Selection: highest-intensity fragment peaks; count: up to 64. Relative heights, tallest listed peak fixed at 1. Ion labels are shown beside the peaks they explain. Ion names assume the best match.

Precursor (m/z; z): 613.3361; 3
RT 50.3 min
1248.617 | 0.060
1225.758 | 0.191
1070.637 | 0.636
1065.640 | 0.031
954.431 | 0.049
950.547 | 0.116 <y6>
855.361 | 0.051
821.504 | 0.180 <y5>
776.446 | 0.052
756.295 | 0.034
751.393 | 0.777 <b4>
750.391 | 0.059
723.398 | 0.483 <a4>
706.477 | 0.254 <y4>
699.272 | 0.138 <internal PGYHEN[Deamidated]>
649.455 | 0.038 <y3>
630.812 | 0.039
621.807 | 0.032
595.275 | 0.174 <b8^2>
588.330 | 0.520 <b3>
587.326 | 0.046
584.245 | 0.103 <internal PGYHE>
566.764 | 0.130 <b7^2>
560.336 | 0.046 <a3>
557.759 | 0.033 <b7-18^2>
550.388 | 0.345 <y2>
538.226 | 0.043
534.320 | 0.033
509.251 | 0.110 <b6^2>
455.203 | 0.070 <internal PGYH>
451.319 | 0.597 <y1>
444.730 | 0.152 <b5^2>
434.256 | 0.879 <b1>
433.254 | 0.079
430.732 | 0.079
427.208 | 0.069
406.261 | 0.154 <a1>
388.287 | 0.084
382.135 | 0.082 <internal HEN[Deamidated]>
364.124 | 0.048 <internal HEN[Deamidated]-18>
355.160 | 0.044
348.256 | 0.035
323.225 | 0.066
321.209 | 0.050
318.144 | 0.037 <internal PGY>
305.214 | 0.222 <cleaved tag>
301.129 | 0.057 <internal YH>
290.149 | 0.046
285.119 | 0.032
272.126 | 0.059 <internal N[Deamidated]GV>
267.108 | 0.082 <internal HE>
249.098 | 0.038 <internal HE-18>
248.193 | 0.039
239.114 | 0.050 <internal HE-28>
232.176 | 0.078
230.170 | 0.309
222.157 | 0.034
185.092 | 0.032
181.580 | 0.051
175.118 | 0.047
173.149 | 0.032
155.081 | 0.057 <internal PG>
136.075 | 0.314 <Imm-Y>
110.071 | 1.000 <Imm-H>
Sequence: [TMTpro]-EPGYHEN[Deamidated]GVVK[TMTpro]
P(correct): 0.99
Modifications: a TMTpro tag on the N-terminus, deamidation on N7 and a TMTpro tag on K11; Matched intensity: 74%; Cleavages seen: 9 of 10; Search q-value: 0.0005; Protein match: Translocating chain-associated membrane protein 2 (Tram2, Q924Z5); Protein positions: 345-355; Observed mass: 1836.986 Da; Residues the ladder does not order: P2-G3

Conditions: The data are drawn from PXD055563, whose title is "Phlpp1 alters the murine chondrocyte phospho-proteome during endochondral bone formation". Taxon: Mus musculus. Sample details: material: chondrocytes; extract: total protein (unenriched); fraction: 05. Protease: trypsin. The instrument was Orbitrap Fusion Lumos.